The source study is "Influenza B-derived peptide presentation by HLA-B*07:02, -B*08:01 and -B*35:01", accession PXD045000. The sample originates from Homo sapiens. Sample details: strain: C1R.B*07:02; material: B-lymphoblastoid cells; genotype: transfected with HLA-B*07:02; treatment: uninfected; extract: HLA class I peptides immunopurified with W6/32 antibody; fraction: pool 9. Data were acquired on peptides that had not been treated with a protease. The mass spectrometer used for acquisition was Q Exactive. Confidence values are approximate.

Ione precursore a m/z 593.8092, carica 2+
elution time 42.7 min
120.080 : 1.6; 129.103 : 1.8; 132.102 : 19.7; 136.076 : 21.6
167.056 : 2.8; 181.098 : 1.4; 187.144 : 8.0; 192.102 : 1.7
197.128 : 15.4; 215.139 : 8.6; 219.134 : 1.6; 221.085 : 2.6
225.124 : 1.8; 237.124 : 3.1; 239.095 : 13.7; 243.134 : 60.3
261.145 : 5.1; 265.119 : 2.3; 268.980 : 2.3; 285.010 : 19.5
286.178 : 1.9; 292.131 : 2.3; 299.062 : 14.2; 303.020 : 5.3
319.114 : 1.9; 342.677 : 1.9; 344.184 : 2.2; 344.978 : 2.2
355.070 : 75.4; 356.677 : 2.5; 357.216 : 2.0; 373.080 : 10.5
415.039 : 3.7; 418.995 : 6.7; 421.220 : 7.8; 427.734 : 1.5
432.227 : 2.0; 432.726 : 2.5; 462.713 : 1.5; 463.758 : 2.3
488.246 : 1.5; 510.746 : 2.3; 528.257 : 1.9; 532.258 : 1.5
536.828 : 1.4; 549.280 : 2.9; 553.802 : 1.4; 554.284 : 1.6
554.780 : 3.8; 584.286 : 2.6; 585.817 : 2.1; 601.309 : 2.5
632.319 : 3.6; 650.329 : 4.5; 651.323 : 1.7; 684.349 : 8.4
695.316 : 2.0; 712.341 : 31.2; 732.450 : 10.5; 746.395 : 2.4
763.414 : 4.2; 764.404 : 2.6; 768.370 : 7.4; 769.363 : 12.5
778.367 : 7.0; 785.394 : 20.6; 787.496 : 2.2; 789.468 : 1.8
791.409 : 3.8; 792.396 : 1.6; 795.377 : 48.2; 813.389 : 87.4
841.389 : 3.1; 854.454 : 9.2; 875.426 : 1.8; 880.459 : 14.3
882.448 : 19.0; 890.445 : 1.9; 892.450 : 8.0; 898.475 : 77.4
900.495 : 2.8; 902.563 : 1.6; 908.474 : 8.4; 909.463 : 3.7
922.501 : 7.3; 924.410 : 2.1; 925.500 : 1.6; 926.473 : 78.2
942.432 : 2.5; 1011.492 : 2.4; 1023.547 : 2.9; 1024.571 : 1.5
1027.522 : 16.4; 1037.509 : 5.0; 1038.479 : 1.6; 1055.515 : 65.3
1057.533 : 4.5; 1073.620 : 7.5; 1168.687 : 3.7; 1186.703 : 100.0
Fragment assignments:
ion	m/z
y1 +L	132.102
y2 +E	261.145
y7	922.501
y8 +T	1023.547
b2 +YT	265.119
b3 +R	421.220
b4 +Y	584.286
b5 +Q	712.341
b5²⁺	356.677
b6 +T	813.389
b7 +L	926.473
b8 +E	1055.515
b8²⁺	528.257
y2-H2O	243.134
b5-NH3	695.316
b6-H2O	795.377
b8-H2O	1037.509
a2	237.124
a5	684.349
a6	785.394
a7	898.475
a8	1027.522
int. TL-CO	187.144
int. TL-H2O	197.128
int. TL	215.139
int. YQ	292.131
int. TLE	344.184
int. TRYQ	549.280
imm Y	136.076
Assignment: YTRYQTLEL 0.99
Chemical formula: C54H83N13O17
Share of listed intensity explained: 57%
Backbone bonds with an ion: 8 of 8